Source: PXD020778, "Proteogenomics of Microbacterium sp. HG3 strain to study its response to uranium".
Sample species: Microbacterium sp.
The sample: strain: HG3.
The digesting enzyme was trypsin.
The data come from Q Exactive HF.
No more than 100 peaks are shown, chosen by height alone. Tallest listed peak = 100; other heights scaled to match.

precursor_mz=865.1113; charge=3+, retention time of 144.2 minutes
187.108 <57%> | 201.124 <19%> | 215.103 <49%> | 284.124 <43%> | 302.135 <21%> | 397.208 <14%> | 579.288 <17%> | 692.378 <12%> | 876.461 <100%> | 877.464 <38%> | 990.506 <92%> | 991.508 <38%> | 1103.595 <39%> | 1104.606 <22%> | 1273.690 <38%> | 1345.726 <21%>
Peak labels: y5 = 579.288 | y6 +I = 692.378 | y8 +PS = 876.461 | y9 +N = 990.506 | y10 +I = 1103.595 | y12 +GL = 1273.690 | b2 +DV = 215.103 | b3 +S = 302.135 | b3-H2O = 284.124 | b4-H2O = 397.208 | a2 = 187.108 | internal SL = 201.124 | y8 13C = 877.464 | y9 13C = 991.508 | y10 13C = 1104.606
Proposed sequence: DVSLASFDDSVIAGLINPSITAMTR
Conf.: highly likely
Modifications: none | Molecular formula: C112H185N29O39S | Calculated mass: 2592.3105 Da | Mass error: +0.6 ppm | Intensity explained: 97% | Backbone bonds with an ion: 8 of 24 | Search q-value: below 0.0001 | Observed mass: 2592.312 Da